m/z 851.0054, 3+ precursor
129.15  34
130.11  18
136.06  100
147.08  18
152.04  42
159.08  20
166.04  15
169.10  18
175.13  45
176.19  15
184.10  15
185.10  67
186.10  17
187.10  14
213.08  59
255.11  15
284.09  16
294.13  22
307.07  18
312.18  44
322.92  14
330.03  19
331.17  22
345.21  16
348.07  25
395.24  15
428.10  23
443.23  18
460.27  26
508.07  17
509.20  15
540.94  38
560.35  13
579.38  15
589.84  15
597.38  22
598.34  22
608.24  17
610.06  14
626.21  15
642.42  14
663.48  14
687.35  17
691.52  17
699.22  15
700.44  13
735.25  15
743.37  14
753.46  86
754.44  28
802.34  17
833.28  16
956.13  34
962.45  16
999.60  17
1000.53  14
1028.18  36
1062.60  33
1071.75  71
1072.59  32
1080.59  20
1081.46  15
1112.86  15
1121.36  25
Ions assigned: 175.13 y1 +R, 331.17 y2 +R, 460.27 y3 +E, 589.84 y9^2+, 213.08 b2 +DP, 312.18 b3 +V, 687.35 b14^2+, 443.23 y3-NH3, 540.94 y9-H3PO4^2+, 691.52 y11-H3PO4^2+, 956.13 y17-H3PO4^2+, 999.60 y18-H3PO4^2+, 1028.18 y19-H3PO4^2+, 294.13 b3-H2O, 185.10 a2, 284.09 a3, 136.06 imm. Y, 159.08 imm. W
Leading candidate: DPVSGSGAGNTEWDTGYDS(ph)DERR, probability 0.60; alternatively DPVSGSGAGNTEWDT(ph)GYDSDERR, probability 0.40

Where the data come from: Organism(s): Mus musculus. The instrument used was Orbitrap Fusion Lumos. Fragment m/z values are accurate only to about 0.5.